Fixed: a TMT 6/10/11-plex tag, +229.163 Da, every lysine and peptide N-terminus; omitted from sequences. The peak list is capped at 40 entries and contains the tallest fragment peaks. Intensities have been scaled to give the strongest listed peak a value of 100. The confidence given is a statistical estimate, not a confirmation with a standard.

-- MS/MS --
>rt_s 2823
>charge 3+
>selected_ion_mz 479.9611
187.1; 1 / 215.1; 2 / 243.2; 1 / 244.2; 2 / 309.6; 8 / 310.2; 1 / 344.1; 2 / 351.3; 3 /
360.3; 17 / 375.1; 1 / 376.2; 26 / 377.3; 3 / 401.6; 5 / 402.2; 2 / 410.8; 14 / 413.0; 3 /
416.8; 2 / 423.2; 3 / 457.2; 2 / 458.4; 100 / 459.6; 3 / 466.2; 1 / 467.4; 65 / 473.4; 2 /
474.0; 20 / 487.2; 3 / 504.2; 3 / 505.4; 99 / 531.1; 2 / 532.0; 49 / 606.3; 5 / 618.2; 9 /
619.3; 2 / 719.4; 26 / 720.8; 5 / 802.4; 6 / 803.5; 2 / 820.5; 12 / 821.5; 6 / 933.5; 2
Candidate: QTFITLEK - 99%
Molecular formula: C61[13C]8H114N12[15N]2O18; Error: -2.1 ppm; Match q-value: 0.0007; Protein match: Telomere-associated protein RIF1 (RIF1, Q5UIP0); Taxon: Homo sapiens; Neutral mass: 1436.861 Da; Residues whose order the peaks leave open: Q1-F3, I4-T5
Marked peaks: 376.2 [y1 +K], 505.4 [y2 +E], 618.2 [y3 +L], 309.6 [y3 2+], 416.8 [y5 2+ +IT], 606.3 [b3 +QTF], 820.5 [b5 +IT], 410.8 [b5 2+], 933.5 [b6 +L], 467.4 [b6 2+], 532.0 [b7 2+ +E], 487.2 [y2-H2O], 802.4 [b5-H2O], 458.4 [b6-H2O 2+], 360.3 [y4 2+ or b4 2+], 719.4 [y4 or b4], 474.0 [p-H2O 3+], 377.3 [y1 13C], 619.3 [y3 13C], 821.5 [b5 13C]

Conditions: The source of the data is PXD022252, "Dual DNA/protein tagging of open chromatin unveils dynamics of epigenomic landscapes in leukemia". The sample comes from Homo sapiens. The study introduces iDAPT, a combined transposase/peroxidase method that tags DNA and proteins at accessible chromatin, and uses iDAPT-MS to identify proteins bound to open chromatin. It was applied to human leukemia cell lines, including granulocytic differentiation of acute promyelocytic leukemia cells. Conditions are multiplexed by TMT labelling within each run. Sample conditions: material: nuclear lysate; extract: streptavidin enrichment of biotin-tagged chromatin proteins. Protein digestion was performed with trypsin. MS instrument: LTQ Orbitrap | fragmentation: CID. Fragments were measured at unit resolution, so match them within 0.5 m/z.